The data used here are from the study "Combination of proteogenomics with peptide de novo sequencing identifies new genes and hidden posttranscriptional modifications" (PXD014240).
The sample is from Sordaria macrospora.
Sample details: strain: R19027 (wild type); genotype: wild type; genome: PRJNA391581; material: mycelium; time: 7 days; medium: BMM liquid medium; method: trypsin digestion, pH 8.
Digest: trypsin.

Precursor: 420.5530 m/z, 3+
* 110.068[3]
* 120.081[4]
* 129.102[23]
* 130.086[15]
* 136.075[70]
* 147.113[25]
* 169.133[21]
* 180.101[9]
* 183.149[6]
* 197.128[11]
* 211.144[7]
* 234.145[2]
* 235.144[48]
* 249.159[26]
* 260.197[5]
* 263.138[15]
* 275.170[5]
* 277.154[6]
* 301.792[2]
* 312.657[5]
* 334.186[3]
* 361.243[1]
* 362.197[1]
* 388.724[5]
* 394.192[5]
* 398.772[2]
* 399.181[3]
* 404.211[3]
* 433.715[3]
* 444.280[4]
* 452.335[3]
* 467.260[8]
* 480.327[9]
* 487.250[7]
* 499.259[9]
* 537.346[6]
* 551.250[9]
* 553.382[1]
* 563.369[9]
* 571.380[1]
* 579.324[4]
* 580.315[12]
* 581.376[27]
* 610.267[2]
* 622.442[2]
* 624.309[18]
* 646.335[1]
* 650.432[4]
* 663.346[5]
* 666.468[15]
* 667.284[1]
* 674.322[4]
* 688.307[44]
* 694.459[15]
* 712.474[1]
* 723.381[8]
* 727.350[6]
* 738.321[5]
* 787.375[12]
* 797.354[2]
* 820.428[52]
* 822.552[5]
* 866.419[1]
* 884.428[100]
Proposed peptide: VYLPVHM(+15.99)EGAK
P(correct): 99%
Lower-ranked matches: none
Formula: C57H90N14O16S
Theoretical neutral mass: 1258.6380 Da
Bond coverage: 8 of 10
Protein's organism: Sordaria macrospora
Peak identities:
* 110.068[3] "unknown"
* 120.081[4] "unknown"
* 129.102[23] "y1-H2O"
* 130.086[15] "y1-NH3"
* 136.075[70] "immonium Y"
* 147.113[25] "y1"
* 169.133[21] "int(PV-CO)"
* 180.101[9] "unknown"
* 183.149[6] "int(LP-CO)"
* 197.128[11] "int(PV)"
* 211.144[7] "int(LP)"
* 234.145[2] "unknown"
* 235.144[48] "a2"
* 249.159[26] "int(YL-CO)"
* 260.197[5] "unknown"
* 263.138[15] "b2"
* 275.170[5] "y3"
* 277.154[6] "int(YL)"
* 301.792[2] "unknown"
* 312.657[5] "unknown"
* 334.186[3] "int(PVH)"
* 361.243[1] "unknown"
* 362.197[1] "unknown"
* 388.724[5] "unknown"
* 394.192[5] "y7++"
* 398.772[2] "unknown"
* 399.181[3] "unknown"
* 404.211[3] "y4"
* 433.715[3] "y8-H2O++"
* 444.280[4] "unknown"
* 452.335[3] "unknown"
* 467.260[8] "y9-CH4SO++"
* 480.327[9] "unknown"
* 487.250[7] "y5-CH4SO"
* 499.259[9] "y9++"
* 537.346[6] "unknown"
* 551.250[9] "y5"
* 553.382[1] "unknown"
* 563.369[9] "unknown"
* 571.380[1] "unknown"
* 579.324[4] "unknown"
* 580.315[12] "unknown"
* 581.376[27] "unknown"
* 610.267[2] "int(PVHM(+15.99)E)"
* 622.442[2] "unknown"
* 624.309[18] "y6-CH4SO"
* 646.335[1] "unknown"
* 650.432[4] "unknown"
* 663.346[5] "unknown"
* 666.468[15] "unknown"
* 667.284[1] "int(PVHM(+15.99)EG)"
* 674.322[4] "unknown"
* 688.307[44] "y6"
* 694.459[15] "unknown"
* 712.474[1] "unknown"
* 723.381[8] "y7-CH4SO"
* 727.350[6] "unknown"
* 738.321[5] "unknown"
* 787.375[12] "y7"
* 797.354[2] "unknown"
* 820.428[52] "y8-CH4SO"
* 822.552[5] "unknown"
* 866.419[1] "y8-H2O"
* 884.428[100] "y8"